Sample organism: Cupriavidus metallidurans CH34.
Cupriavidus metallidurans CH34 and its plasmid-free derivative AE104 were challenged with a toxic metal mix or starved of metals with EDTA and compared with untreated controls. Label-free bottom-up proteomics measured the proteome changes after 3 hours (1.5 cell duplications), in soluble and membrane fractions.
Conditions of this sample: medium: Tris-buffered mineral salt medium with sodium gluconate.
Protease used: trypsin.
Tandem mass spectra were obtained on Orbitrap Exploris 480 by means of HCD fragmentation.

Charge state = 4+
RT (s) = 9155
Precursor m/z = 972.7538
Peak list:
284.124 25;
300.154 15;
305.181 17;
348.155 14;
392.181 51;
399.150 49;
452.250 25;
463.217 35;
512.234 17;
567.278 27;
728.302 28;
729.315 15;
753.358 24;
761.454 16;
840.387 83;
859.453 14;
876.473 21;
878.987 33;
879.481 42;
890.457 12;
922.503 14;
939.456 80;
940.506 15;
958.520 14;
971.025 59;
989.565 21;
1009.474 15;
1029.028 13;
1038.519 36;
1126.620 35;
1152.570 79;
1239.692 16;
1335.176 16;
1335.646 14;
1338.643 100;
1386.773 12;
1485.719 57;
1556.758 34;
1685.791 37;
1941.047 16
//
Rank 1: TGSITSIQAVYVPADDLTDPSPATTFLHLDSTVVLSR
Estimated probability: 90%
Also possible: none found
PTMs: none
Formula: C172H275N43O59
Precursor mass error: +0.5 ppm
Explained intensity: 34%
Backbone bonds with an ion: 11 of 36
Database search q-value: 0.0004
Measured neutral mass: 3886.986 Da
Order not fixed by the main ion series: T1-A9, Y11-D19, P22-T25, S31-R37
Annotation:
761.454 → y7
876.473 → y8
989.565 → y9
1126.620 → y10
1239.692 → y11
1386.773 → y12
878.987 → y16^2+
922.503 → y17^2+
1941.047 → y18
971.025 → y18^2+
859.453 → b9
958.520 → b10
940.506 → b10-H2O
284.124 → PAD internal
399.150 → PADD internal
512.234 → PADDL internal
879.481 → y16^2+ iso1